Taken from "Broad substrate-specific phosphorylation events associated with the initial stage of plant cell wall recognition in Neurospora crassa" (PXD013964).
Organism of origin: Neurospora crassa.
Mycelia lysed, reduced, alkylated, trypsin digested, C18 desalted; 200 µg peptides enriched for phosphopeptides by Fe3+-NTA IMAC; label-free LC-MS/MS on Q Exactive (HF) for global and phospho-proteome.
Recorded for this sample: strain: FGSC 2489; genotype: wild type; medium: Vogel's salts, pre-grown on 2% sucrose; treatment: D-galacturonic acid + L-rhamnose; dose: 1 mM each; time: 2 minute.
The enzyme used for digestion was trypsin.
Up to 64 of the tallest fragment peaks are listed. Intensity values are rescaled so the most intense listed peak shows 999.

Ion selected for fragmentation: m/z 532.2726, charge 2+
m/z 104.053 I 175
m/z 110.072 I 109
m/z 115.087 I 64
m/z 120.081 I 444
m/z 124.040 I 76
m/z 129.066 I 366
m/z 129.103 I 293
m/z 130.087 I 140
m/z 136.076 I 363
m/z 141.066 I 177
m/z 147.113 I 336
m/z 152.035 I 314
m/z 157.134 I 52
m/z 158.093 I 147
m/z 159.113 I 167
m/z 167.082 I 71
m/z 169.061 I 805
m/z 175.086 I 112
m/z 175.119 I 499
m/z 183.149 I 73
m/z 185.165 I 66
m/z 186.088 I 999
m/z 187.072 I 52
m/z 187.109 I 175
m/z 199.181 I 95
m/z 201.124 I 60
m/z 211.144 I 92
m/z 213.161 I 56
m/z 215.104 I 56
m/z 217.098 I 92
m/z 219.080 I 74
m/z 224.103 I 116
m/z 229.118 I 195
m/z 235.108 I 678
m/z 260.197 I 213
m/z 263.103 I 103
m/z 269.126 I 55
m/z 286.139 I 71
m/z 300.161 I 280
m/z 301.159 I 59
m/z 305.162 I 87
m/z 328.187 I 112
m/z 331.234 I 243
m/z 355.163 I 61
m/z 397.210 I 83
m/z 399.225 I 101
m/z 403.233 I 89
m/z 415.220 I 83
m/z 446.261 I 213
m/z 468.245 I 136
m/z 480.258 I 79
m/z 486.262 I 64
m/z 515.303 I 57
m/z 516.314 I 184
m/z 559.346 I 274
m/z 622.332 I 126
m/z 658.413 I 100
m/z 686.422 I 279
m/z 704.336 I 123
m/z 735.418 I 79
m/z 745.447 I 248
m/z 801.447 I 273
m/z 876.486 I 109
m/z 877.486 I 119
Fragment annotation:
y1 +R: 175.119
y3 +VE: 403.233
y4 +L: 516.314
y6 +GL: 686.422
y7 +D: 801.447
b2 +DF: 263.103
y1-NH3: 158.093
a2: 235.108
DGL internal: 286.139
DGLL internal: 399.225
immonium F: 120.081
Top hit: DFDGLLVER
Est. probability: 0.99
Could also be: n/a
Chemical formula: C47H74N12O16; Theoretical neutral mass: 1062.5346 Da; Precursor mass error: -3.7 ppm; Intensity explained: 25%; Cleavages seen: 5 of 8; Protein's organism: Neurospora crassa; Measured neutral mass: 1062.531 Da